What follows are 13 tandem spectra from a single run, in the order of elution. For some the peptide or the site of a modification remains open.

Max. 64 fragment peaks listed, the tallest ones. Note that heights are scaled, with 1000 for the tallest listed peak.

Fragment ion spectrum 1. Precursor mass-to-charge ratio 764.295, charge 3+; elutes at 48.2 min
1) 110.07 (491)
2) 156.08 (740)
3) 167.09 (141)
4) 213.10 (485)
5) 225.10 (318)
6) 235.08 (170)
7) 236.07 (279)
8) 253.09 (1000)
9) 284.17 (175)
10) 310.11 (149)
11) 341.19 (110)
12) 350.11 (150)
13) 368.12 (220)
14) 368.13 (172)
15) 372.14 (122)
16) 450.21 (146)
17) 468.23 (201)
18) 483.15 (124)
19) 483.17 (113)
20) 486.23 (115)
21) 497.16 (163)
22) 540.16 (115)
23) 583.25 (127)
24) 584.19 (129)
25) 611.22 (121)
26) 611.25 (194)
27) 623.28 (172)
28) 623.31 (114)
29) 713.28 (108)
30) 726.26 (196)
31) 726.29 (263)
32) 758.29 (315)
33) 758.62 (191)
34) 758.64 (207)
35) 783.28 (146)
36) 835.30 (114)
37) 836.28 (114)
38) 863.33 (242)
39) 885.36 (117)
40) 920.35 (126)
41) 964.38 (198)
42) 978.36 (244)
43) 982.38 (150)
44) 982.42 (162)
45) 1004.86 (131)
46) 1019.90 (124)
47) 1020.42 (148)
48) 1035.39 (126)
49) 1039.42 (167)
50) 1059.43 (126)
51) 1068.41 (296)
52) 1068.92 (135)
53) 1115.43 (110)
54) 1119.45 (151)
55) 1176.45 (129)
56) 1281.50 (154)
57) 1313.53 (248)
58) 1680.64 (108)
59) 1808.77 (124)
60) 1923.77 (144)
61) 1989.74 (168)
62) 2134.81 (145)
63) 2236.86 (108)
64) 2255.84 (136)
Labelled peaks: 110.07 = immonium H; 156.08 = y1; 225.10 = a2; 235.08 = b2-H2O; 253.09 = b2; 284.17 = y2; 350.11 = b3-H2O; 368.12 = b3; 483.15 = b4; 486.23 = y4; 497.16 = DEDH internal; 583.25 = a5; 611.25 = b5; 623.28 = y5; 726.26 = b6; 758.29 = prec-H2O+++; 758.62 = prec-NH3+++; 863.33 = b7; 964.38 = y8-H2O; 978.36 = b8; 982.38 = y8; 1019.90 = y16++; 1068.41 = b17++; 1115.43 = b9; 1176.45 = y9; 1313.53 = y10; 1680.64 = y13; 1808.77 = y14; 1923.77 = y15
Top candidate: DHDDKDHDHH[+57.0215]DEDHSDKH - very low, 35%; DHDDKDHDH[+57.0215]HDEDHSDKH - very low, 15%; DHDDKDH[+57.0215]DHHDEDHSDKH - very low, 5%; another sequence or form - low, 45%
Neutral mass: 2289.863 Da

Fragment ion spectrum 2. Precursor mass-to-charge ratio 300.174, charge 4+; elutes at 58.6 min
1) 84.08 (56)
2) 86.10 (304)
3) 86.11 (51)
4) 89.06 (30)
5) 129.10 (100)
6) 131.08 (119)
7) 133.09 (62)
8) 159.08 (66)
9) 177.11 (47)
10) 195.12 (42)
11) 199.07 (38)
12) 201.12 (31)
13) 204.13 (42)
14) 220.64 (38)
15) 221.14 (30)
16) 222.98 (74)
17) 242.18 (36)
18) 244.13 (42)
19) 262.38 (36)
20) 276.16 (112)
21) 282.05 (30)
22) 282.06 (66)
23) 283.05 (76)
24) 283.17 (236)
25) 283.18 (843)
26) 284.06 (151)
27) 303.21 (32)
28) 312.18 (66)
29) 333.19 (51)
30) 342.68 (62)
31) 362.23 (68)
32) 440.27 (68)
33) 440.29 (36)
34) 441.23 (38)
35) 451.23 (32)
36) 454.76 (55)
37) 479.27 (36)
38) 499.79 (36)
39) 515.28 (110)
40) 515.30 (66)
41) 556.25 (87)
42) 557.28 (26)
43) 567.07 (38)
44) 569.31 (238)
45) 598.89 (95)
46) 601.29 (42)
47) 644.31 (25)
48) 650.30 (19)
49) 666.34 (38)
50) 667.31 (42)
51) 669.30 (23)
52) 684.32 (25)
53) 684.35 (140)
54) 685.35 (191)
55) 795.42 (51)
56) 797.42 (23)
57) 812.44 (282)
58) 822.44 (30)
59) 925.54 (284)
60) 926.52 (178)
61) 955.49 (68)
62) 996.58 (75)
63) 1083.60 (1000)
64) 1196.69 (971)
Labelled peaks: 129.10 = y1-H2O; 201.12 = b2; 220.64 = y3++; 276.16 = y4-H2O++; 303.21 = y2; 342.68 = y5++; 440.27 = y3; 454.76 = y7-NH3++; 569.31 = y4; 666.34 = y5-H2O; 667.31 = y5-NH3; 684.35 = y5; 685.35 = y5 isotope; 795.42 = y6-NH3; 812.44 = y6; 925.54 = y7; 996.58 = y8; 1083.60 = y9
Top candidate: ISAIKDEHRK via the M+1 peak - high, 99%
Elemental formula: C51H89N17O16; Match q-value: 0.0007; Neutral mass: 1196.667 Da (M+1 peak); Residues whose order the peaks leave open: R9-K10

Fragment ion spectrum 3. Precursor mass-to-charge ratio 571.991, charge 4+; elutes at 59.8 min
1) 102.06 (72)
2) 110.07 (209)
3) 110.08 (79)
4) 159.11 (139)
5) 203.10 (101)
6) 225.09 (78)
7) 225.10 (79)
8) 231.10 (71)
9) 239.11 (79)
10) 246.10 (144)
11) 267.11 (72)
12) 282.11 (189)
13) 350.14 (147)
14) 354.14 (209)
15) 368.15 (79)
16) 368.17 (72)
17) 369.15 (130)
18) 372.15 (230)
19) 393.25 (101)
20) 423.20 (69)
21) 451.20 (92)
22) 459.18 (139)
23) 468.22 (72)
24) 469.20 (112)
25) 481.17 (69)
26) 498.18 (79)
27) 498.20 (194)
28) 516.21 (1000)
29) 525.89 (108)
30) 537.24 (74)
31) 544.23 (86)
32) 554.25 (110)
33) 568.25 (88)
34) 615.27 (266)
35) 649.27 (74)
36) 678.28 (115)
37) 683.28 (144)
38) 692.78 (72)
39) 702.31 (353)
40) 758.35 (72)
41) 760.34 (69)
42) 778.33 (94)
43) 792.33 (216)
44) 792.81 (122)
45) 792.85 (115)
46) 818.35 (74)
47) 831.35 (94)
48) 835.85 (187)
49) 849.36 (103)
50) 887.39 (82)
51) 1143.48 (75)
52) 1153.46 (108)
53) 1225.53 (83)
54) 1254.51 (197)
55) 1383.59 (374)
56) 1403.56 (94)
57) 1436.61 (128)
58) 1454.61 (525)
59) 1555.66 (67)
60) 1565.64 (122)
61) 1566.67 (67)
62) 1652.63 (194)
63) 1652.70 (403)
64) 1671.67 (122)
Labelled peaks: 110.07 = immonium H; 203.10 = a2; 231.10 = b2; 267.11 = EH internal; 350.14 = b3-H2O; 354.14 = y3-H2O; 368.15 = b3; 369.15 = GSHS internal; 372.15 = y3; 451.20 = b4-H2O; 459.18 = y4; 469.20 = b4; 498.20 = y5-H2O; 516.21 = y5; 554.25 = b9-H2O++; 615.27 = y6; 683.28 = b11-H2O++; 702.31 = y7; 792.33 = b13++; 831.35 = y8; 835.85 = b14++; 887.39 = b7; 1254.51 = b10; 1383.59 = b11; 1436.61 = b12-H2O; 1454.61 = b12; 1565.64 = b13-H2O; 1652.70 = b14-H2O
Top candidate: TEHTHSH[+57.0215]HTEEAESVGSHSE - very low, 25%; TEHTH[+57.0215]SHHTEEAESVGSHSE - very low, 25%; TEHTHSHH[+57.0215]TEEAESVGSHSE - very low, 15%; another sequence or form - very low, 35%
Neutral mass: 2283.935 Da

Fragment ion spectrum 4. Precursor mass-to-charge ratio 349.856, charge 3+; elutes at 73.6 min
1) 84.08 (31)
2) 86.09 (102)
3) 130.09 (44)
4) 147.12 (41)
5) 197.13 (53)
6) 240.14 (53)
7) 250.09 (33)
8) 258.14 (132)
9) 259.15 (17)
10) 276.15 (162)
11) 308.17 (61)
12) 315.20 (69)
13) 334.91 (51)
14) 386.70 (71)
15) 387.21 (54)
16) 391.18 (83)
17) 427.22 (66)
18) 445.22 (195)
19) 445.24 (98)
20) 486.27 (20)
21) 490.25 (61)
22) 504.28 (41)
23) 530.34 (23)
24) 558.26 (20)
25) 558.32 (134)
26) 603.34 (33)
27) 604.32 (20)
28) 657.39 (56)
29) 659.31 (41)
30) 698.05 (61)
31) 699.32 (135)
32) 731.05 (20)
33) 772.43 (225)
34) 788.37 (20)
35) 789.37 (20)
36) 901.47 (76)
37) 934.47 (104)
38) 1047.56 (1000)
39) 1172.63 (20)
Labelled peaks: 84.08 = immonium K-NH3; 86.09 = immonium L/I; 130.09 = y1-NH3; 147.12 = y1; 258.14 = y2-H2O; 276.15 = y2; 308.17 = b2; 391.18 = y3; 427.22 = b3-H2O; 445.22 = b3; 490.25 = y4; 558.32 = b4; 603.34 = y5; 657.39 = b5; 1047.56 = prec
Top candidate: [+57.0215]-LHHLVDEK - low, 55%; LH[+57.0215]HLVDEK - very low, 20%; another sequence or form - very low, 25%
Neutral mass: 1046.546 Da

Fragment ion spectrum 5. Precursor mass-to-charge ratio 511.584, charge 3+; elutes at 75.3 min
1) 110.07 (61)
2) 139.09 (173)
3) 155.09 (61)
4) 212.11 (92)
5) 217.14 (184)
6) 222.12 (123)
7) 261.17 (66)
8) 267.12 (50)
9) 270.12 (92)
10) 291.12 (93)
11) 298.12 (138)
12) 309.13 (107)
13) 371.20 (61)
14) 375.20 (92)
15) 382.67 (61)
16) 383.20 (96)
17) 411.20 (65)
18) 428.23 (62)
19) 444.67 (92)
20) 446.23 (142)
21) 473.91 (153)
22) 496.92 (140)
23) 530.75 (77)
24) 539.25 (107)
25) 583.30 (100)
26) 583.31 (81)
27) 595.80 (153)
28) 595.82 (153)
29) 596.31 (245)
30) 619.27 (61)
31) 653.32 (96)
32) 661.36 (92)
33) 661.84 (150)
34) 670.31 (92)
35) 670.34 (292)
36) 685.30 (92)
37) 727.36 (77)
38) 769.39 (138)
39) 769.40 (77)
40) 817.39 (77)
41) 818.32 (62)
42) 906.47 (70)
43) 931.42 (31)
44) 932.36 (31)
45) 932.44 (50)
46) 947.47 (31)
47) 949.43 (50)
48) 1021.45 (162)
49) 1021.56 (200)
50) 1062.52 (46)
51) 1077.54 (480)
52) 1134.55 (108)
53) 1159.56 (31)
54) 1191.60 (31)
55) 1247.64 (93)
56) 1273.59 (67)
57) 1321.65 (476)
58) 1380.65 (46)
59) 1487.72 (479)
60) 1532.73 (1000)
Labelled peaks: 110.07 = immonium H; 212.11 = b2; 375.20 = y3; 382.67 = b7++; 428.23 = y4-H2O; 446.23 = y4; 530.75 = y10-NH3++; 583.30 = y5; 595.80 = y11++; 685.30 = b13-NH3++; 769.39 = y7; 932.44 = b9-H2O; 1321.65 = y12; 1532.73 = prec
Top candidate: [+57.0215]-GPMIGNHVSHANNK - very low, 35%; another sequence or form - medium, 65%
Neutral mass: 1531.730 Da

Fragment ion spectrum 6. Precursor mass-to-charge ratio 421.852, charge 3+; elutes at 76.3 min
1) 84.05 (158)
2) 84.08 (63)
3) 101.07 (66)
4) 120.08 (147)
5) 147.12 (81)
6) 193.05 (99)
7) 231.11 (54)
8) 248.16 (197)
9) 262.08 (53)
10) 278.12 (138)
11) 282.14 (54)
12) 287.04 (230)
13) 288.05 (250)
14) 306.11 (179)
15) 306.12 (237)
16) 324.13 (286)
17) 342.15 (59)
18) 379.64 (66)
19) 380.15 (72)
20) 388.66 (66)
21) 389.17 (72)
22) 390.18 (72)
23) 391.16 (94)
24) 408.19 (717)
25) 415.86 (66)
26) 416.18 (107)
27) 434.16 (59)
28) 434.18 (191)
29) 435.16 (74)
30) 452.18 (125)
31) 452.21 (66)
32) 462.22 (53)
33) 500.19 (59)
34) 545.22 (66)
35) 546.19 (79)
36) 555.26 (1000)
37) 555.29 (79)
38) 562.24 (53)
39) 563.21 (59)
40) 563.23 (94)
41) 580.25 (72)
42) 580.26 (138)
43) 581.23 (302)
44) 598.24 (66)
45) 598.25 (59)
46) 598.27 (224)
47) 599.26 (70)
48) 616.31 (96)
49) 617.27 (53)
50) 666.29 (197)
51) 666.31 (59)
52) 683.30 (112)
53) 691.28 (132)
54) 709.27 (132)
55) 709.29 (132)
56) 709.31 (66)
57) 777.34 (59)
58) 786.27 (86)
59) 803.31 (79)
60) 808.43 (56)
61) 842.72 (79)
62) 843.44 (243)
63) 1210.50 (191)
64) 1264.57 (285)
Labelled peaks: 84.08 = immonium K-NH3; 101.07 = immonium Q; 120.08 = immonium F; 147.12 = y1; 248.16 = y2; 262.08 = C[+57.0215]T internal; 306.12 = b2-H2O; 324.13 = b2; 390.18 = y3-H2O; 391.16 = y3-NH3; 408.19 = y3; 416.18 = prec-NH3+++; 434.18 = b3-H2O; 435.16 = b3-NH3; 452.18 = b3; 500.19 = b7-NH3++; 555.26 = y4; 581.23 = b4; 666.29 = y5-NH3; 691.28 = b5-H2O; 709.29 = b5
Top candidate: [+57.0215]-EHQEQFC[+57.0215]TK - medium, 65%; EH[+57.0215]QEQFC[+57.0215]TK - very low, 10%; another sequence or form - very low, 25%
Neutral mass: 1262.534 Da

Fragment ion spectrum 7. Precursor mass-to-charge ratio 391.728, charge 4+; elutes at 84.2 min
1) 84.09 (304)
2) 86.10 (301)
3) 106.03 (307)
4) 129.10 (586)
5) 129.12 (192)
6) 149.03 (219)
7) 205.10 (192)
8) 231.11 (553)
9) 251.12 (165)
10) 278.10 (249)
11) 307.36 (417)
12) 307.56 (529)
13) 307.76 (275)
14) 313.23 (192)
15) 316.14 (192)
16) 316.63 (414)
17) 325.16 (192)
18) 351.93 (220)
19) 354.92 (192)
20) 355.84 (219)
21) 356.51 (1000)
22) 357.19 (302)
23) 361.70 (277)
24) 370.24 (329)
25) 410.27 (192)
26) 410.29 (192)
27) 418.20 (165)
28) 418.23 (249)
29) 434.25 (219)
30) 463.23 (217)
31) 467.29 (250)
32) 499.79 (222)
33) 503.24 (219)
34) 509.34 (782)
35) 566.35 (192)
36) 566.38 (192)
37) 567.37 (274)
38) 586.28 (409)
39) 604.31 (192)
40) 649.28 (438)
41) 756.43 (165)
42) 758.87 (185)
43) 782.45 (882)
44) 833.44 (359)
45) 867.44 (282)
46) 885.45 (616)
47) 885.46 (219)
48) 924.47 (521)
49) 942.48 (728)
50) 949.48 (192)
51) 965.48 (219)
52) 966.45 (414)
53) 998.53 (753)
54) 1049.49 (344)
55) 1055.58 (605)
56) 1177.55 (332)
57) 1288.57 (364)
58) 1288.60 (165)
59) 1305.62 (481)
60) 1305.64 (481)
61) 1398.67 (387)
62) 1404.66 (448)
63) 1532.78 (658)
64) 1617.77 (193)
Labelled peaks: nothing assigned
Top candidate: no confident match
Neutral mass: 1562.883 Da

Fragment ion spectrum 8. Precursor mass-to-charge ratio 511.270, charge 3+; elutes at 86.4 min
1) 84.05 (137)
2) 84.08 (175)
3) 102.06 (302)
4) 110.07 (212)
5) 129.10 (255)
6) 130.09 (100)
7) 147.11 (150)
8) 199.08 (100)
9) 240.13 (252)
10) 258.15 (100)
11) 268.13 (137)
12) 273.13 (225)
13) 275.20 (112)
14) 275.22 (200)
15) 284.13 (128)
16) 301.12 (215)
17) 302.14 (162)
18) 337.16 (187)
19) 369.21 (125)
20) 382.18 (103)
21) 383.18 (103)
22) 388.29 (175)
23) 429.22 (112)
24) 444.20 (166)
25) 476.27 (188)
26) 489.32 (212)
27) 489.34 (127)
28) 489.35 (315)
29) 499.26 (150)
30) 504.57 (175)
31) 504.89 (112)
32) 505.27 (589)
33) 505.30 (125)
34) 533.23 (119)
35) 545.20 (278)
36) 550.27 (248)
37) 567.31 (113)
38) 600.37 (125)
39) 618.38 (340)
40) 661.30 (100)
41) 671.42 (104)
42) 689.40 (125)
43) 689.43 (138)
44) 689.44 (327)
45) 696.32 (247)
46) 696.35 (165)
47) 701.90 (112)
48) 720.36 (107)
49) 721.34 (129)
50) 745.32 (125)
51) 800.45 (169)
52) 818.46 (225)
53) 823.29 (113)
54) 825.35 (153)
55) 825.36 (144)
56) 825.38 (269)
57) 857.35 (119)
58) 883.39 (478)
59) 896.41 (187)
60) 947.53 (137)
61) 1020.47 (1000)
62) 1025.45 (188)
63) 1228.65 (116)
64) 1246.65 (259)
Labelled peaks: 130.09 = y1-NH3; 147.11 = y1; 388.29 = y3; 489.34 = y4; 505.27 = prec-H2O+++; 600.37 = y5-H2O; 618.38 = y5; 671.42 = y6-H2O; 689.43 = y6; 696.32 = b6-H2O; 800.45 = y7-H2O; 818.46 = y7; 825.38 = b7-H2O; 896.41 = b8-H2O; 1025.45 = b9-H2O
Top candidate: [+57.0215]-EGVNKEEAETIKK - low, 45%; EGVNK[+57.0215]EEAETIKK - very low, 20%; EGVNKE[+57.0215]EAETIKK - very low, 10%; another sequence or form - very low, 25%
Neutral mass: 1530.788 Da

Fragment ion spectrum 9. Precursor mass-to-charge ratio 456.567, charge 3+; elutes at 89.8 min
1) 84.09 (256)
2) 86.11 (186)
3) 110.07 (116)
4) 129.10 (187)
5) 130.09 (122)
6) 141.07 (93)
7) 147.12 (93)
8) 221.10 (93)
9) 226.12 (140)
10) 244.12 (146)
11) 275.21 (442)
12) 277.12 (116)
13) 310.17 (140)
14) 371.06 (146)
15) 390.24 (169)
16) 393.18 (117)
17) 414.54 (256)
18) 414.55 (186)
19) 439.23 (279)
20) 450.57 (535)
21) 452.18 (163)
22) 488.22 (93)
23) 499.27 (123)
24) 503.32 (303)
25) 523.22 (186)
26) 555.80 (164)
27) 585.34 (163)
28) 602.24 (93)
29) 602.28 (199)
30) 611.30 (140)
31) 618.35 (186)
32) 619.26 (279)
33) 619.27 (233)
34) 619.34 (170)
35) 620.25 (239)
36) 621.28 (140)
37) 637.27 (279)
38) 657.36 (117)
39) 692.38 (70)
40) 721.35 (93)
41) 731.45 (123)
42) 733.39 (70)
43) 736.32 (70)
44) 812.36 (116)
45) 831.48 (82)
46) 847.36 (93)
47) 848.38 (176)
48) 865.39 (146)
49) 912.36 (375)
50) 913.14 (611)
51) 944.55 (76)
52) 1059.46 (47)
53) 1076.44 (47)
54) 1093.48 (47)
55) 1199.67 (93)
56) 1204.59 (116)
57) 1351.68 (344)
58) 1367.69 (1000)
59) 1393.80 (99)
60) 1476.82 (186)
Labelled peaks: 110.07 = immonium H; 130.09 = y1-NH3; 275.21 = y2; 390.24 = y3; 450.57 = prec-H2O+++; 452.18 = b3; 503.32 = y4; 523.22 = b4; 555.80 = y9++; 602.28 = b10-H2O++; 611.30 = b10++; 618.35 = y5; 619.26 = b5-H2O; 620.25 = b5-NH3; 637.27 = b5; 847.36 = b7-H2O; 865.39 = b7; 1093.48 = b9; 1367.69 = prec
Top candidate: EQH[+57.0215]ANLDLDKK - medium, 65%; [+57.0215]-EQHANLDLDKK - very low, 10%; another sequence or form - very low, 25%
Neutral mass: 1366.679 Da

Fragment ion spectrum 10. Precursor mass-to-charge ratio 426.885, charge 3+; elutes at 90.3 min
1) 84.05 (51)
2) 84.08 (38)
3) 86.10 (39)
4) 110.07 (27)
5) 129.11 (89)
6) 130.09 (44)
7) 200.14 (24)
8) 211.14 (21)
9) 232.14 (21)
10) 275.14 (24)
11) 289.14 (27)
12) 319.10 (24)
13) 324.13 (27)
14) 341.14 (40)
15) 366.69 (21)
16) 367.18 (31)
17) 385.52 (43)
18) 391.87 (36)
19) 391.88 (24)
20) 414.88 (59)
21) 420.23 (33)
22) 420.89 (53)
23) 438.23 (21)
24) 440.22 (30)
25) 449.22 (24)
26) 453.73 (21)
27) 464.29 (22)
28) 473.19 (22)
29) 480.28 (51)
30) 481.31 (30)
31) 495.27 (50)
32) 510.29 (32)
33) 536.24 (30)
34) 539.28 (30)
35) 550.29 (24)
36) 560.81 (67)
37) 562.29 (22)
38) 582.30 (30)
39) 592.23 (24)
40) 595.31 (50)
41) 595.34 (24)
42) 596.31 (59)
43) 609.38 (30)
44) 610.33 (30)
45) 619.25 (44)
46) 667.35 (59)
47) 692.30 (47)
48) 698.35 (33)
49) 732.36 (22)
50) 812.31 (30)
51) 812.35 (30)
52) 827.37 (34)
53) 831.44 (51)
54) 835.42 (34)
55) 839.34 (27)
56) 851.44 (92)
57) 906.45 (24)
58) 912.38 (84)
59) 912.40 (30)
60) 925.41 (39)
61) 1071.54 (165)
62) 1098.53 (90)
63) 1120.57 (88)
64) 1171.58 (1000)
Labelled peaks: 84.05 = immonium E-H2O; 84.08 = immonium K-NH3; 110.07 = immonium H; 130.09 = y1-NH3; 420.89 = prec-H2O+++; 453.73 = y7++; 698.35 = y5; 835.42 = y6; 906.45 = y7; 1120.57 = y9
Top candidate: GTTIAHDIEH[+57.0215]K - very low, 25%; GTTIAHD[+57.0215]IEHK - very low, 5%; GTTIAHDIE[+57.0215]HK - very low, 5%; another sequence or form - medium, 65%
Neutral mass: 1277.633 Da

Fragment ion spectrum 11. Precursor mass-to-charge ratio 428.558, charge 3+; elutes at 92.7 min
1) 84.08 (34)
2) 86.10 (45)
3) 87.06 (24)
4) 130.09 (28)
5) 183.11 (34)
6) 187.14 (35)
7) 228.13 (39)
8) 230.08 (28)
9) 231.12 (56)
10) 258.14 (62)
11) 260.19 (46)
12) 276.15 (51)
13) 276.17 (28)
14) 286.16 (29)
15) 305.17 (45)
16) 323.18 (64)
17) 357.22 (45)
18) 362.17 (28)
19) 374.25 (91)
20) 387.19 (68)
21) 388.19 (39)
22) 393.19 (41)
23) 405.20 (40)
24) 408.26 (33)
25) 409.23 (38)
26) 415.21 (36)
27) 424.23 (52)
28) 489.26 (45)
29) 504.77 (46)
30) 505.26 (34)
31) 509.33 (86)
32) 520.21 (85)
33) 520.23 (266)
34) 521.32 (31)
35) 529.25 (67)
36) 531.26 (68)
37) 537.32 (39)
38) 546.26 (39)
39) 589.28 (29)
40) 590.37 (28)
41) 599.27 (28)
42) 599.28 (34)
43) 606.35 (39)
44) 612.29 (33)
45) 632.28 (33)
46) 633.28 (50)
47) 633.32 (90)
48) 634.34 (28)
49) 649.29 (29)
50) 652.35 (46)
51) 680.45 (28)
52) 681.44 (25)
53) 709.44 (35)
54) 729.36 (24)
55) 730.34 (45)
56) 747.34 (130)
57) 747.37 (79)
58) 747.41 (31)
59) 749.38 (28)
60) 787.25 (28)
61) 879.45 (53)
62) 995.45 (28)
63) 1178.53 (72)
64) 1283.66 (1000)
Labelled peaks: 86.10 = immonium L/I; 130.09 = y1-NH3; 258.14 = y2-H2O; 276.15 = y2; 305.17 = b2-H2O; 323.18 = b2; 387.19 = y3-H2O; 405.20 = y3; 424.23 = b3; 504.77 = b8++; 509.33 = a4; 520.23 = y4; 537.32 = b4; 633.32 = y5; 634.34 = b5-NH3; 730.34 = y6-NH3; 747.37 = y6; 747.41 = b6-NH3; 879.45 = b7; 1283.66 = prec
Top candidate: [+57.0215]-KHTLNLDEEK - low, 50%; KH[+57.0215]TLNLDEEK - very low, 20%; K[+57.0215]HTLNLDEEK - very low, 5%; another sequence or form - very low, 25%
Neutral mass: 1282.652 Da

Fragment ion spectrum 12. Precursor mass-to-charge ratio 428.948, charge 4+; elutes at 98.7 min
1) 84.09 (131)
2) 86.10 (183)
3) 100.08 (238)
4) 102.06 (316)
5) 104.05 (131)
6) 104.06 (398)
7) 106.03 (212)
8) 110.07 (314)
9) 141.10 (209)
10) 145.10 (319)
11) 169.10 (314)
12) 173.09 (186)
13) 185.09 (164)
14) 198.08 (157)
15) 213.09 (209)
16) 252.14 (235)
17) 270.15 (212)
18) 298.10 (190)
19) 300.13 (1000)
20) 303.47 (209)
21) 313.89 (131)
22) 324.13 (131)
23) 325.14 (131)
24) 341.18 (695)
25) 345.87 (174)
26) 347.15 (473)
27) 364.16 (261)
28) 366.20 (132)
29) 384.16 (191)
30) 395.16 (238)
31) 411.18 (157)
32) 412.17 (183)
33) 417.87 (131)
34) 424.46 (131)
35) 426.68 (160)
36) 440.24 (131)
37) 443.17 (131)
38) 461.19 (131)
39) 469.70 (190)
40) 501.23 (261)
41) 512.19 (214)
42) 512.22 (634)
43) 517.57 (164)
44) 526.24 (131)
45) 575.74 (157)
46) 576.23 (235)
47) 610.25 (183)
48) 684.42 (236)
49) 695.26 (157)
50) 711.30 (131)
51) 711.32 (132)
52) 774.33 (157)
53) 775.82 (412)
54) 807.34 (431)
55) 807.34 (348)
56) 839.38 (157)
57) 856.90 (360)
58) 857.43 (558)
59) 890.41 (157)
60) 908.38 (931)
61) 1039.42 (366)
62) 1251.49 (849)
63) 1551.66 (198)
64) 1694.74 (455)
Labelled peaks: nothing assigned
Top candidate: no reliable match
Neutral mass: 1711.763 Da

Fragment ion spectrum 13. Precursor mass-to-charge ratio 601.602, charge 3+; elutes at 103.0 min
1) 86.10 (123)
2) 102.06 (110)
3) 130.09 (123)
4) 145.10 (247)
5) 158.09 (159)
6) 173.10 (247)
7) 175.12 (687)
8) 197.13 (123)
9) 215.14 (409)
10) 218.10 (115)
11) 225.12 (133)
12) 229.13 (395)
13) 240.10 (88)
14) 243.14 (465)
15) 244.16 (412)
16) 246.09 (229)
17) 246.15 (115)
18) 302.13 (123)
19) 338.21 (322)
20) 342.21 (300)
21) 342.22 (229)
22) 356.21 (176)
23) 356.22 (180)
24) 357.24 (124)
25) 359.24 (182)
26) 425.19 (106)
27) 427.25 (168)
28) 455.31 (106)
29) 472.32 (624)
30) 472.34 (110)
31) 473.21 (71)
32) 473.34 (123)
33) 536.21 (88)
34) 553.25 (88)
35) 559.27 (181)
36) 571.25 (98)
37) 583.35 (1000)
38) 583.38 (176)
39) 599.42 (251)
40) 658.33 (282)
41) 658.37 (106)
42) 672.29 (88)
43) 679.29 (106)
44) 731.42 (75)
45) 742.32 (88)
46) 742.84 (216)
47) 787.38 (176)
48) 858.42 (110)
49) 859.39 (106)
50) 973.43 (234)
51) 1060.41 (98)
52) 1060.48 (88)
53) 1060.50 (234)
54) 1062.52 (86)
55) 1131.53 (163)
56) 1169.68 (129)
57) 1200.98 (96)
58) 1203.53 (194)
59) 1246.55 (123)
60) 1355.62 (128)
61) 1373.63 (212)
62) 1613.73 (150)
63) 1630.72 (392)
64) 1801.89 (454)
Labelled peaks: 130.09 = y1-NH3; 145.10 = a2; 173.10 = b2; 302.13 = b3; 559.27 = y4; 658.33 = y5; 672.29 = b6; 742.32 = y13-H2O++; 742.84 = y13-NH3++; 787.38 = y6; 858.42 = y7; 973.43 = y8; 1060.48 = y9; 1131.53 = y10; 1355.62 = y12-H2O; 1373.63 = y12; 1630.72 = y14
Top candidate: TAEQQNASDAEVSH[+57.0215]MK - low, 60%; TAEQQNASDAEVSHM[+57.0215]K - very low, 10%; another sequence or form - very low, 30%
Neutral mass: 1801.784 Da

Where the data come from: The study profiles the whole proteomes of 7 Helicobacter pylori strains by LC-MS/MS. It searches the data against a non-redundant tryptic peptide database built from 52 sequenced H. pylori genomes, so that strains without a sequenced genome can also be analysed. Strains are clustered by proteome profile and compared with genome-based clustering, and phosphorylation sites are identified. Experimental condition: organism: Helicobacter pylori. The digestion used trypsin.